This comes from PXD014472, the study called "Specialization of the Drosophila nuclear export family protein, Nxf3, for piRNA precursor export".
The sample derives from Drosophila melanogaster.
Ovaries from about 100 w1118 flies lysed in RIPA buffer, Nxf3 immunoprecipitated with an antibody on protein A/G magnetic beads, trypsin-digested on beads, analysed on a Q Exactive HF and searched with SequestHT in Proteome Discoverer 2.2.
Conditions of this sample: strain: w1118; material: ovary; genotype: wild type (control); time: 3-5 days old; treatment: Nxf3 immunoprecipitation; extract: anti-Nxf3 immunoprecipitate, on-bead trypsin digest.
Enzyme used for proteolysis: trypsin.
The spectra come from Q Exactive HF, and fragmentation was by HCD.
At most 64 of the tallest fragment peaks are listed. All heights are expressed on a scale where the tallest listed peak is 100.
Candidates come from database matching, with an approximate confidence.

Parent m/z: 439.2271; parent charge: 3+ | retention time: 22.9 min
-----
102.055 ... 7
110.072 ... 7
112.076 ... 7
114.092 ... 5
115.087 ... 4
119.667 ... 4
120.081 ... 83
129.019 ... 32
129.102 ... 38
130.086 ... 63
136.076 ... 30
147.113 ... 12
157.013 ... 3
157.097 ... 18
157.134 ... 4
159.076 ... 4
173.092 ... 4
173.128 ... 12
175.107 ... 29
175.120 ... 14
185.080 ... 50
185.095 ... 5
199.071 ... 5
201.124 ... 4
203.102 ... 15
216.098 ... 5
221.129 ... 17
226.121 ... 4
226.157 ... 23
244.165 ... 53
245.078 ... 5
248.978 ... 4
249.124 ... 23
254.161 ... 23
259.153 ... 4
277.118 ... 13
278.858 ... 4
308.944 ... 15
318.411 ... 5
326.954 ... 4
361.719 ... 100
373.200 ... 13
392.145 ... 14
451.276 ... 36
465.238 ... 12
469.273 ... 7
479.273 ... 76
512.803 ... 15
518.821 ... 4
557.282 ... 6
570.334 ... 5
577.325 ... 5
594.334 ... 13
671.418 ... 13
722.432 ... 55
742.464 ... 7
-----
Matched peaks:
immonium E 102.055
immonium F 120.081
y1-18 129.102
y1-17 130.086
y1 147.113
a2 175.107
b2-18 185.095
b2 203.102
int(TF-28) 221.129
y2-18 226.157
y2 244.165
int(ED) 245.078
int(TF) 249.124
int(PR) 254.161
int(FE) 277.118
y7(2+) 361.719
int(FED) 392.145
y5 469.273
int(PRPGA) 479.273
y10(2+) 557.282
y7 722.432
Peptide matches: {"TTFEDPRPGAPK": "90%"}
Modified residues: none; Molecular formula: C58H90N16O19; Calculated monoisotopic mass: 1314.6568 Da; Precursor mass error: +2.0 ppm; Share of listed intensity explained: 64%; Bonds covered: 5 of 11; Protein match: E3 ubiquitin-protein ligase Su(dx) (Su(dx), Q9Y0H4); Residues: 547-558; Order taken from the database: F3-D5, P6-R7, P8-A10